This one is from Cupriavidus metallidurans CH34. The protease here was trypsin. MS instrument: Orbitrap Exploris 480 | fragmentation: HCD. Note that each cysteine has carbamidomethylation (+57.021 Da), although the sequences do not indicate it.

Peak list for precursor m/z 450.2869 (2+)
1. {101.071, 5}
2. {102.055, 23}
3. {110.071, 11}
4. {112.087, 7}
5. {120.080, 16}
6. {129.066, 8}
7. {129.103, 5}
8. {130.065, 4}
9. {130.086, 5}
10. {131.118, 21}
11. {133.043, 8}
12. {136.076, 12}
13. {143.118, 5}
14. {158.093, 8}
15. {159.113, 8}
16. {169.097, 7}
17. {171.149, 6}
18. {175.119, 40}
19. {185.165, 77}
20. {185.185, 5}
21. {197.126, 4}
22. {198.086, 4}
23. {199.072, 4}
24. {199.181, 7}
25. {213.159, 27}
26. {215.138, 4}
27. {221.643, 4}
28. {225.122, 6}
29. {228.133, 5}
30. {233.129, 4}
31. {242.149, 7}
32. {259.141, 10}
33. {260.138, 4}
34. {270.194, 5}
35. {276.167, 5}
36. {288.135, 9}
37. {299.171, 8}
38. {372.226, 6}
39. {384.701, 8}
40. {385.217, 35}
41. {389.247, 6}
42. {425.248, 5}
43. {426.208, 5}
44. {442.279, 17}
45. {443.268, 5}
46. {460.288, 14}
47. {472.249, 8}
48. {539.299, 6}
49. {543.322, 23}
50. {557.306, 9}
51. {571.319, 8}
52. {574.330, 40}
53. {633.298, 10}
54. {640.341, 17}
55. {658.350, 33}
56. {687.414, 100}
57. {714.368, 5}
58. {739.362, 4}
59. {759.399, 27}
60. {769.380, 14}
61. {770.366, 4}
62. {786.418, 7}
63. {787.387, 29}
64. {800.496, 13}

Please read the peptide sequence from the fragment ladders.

Precursor (2+) at m/z 450.2869: neutral mass 898.559 Da.

y series (read from the C-terminus; start 19.018, water plus a proton):
y1 175.119: +156.101 = R
y2 276.167: +101.048 = T
y3 389.247: +113.080 = L/I
y4 460.288: +71.041 = A
y5 574.330: +114.042 = N
y6 687.414: +113.084 = L/I
y7 800.496: +113.082 = L/I
Subtract the last y ion from the whole peptide (MH+): 99.07 = V

The peptide that matches is VIINALTR, with a calculated mass of 898.560 Da. The ladders do not distinguish L from I.

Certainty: secure
Peak labels:
175.119	y1 +R
276.167	y2 +T
389.247	y3 +L
460.288	y4 +A
574.330	y5 +N
687.414	y6 +I
800.496	y7 +I
213.159	b2 +VI
158.093	y1-NH3
259.141	y2-NH3
372.226	y3-NH3
442.279	y4-H2O
221.643	y4-H2O 2+
557.306	y5-NH3
185.165	a2
197.126	internal LT-H2O
215.138	internal LT
228.133	internal IN
299.171	internal INA
112.087	R-NH3 immonium